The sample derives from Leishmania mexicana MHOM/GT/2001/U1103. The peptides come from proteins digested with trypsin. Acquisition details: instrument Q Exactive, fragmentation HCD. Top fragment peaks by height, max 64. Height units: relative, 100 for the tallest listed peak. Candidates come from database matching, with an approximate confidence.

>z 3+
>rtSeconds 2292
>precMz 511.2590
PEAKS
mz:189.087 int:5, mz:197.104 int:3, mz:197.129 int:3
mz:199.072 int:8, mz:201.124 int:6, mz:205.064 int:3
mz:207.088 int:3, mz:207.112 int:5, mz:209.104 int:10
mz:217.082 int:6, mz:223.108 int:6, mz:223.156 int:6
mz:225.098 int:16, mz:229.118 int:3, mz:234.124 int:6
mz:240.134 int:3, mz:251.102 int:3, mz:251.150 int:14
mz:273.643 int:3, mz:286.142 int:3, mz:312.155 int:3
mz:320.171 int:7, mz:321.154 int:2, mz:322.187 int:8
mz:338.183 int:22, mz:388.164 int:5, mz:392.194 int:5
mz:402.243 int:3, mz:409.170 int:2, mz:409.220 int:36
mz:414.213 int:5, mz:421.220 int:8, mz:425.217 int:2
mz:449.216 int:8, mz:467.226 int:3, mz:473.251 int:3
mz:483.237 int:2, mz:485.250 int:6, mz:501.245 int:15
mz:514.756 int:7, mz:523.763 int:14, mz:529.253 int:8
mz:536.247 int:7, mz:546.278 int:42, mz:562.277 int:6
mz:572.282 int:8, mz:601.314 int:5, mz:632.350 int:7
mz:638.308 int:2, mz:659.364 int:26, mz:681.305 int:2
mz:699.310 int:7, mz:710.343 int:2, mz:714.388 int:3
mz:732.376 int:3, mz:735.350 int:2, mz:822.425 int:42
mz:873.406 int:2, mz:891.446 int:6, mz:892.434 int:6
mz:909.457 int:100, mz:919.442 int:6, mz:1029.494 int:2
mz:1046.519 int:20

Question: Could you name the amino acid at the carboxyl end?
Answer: Arginine (R).

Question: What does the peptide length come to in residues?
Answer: The peptide is 13 residues long.

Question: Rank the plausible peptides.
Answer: GVESLHSYLHAYR
Estimated confidence: 0.99

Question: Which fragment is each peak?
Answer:
189.09  internal ES-CO
197.10  internal HS-CO
199.07  internal ES-H2O
201.12  internal SL
207.09  internal HS-H2O
209.10  internal HA
217.08  internal ES
223.11  internal SY-CO
223.16  internal LH-CO
225.10  internal HS
229.12  internal VE
251.10  internal SY
251.15  internal LH
273.64  y(4)++
286.14  b(3)
320.17  y(2)-H2O
321.15  y(2)-NH3
322.19  internal LHA
338.18  y(2)
388.16  internal HSY
392.19  y(3)-NH3
409.22  y(3)
414.21  internal YLH
425.22  internal SLHS
467.23  internal ESLH
485.25  internal YLHA
501.25  internal LHSY
514.76  y(8)-H2O++
523.76  y(8)++
529.25  y(4)-NH3
546.28  y(4)
562.28  b(10)++
659.36  y(5)
710.34  b(7)
822.43  y(6)
873.41  b(8)
891.45  y(7)-H2O
892.43  y(7)-NH3
909.46  y(7)
1029.49  y(8)-NH3
1046.52  y(8)